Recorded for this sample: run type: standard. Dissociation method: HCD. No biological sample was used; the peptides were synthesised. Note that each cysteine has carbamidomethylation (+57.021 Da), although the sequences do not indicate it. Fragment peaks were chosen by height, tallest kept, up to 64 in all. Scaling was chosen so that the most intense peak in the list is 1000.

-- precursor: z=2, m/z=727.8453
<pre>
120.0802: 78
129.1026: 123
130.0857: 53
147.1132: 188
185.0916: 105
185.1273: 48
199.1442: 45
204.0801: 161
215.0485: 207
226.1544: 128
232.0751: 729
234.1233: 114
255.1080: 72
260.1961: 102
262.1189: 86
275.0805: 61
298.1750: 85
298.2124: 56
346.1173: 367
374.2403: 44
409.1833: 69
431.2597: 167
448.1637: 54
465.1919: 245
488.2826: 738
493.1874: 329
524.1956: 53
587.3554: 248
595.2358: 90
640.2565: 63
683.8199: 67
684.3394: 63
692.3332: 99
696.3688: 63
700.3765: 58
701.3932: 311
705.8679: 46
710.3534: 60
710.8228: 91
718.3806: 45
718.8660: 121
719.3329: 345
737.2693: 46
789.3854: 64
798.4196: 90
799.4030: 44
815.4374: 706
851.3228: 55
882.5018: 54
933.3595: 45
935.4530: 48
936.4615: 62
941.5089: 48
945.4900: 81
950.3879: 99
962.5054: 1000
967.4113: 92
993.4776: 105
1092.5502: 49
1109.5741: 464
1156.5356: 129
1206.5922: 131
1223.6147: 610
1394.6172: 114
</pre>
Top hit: ACNFFNNVGGNLK
Reliability: near certain, 99%
Modifications: only the fixed ones; Formula: C63H95N19O19S; Theoretical neutral mass: 1453.6772 Da; Error: -0.8 ppm; Backbone bonds with an ion: 12 of 12; Stretches of unproven order: none
Assignments:
- y9, 962.5054
- y5, 488.2826
- b2, 232.0751
- y8, 815.4374
- y11, 1223.6147
- y10, 1109.5741
- b3, 346.1173
- prec-17^2+, 719.3329
- b4, 493.1874
- y7, 701.3932
- y6, 587.3554
- a4, 465.1919
- y1, 147.1132
- y4, 431.2597
- a2, 204.0801
- y11-17, 1206.5922
- y1-18, 129.1026
- int(NF-28), 234.1233
- y2, 260.1961
- b8-17, 950.3879
- y12^2+, 692.3332
- b8, 967.4113
- y8-17, 798.4196
- int(NF), 262.1189
- y9-17, 945.4900
- immonium F, 120.0802
- y12-17^2+, 683.8199
- b5, 640.2565
- int(CN), 275.0805
- b7-17, 851.3228
- y1-17, 130.0857
- y10-17, 1092.5502
- b6-17, 737.2693
- y3, 374.2403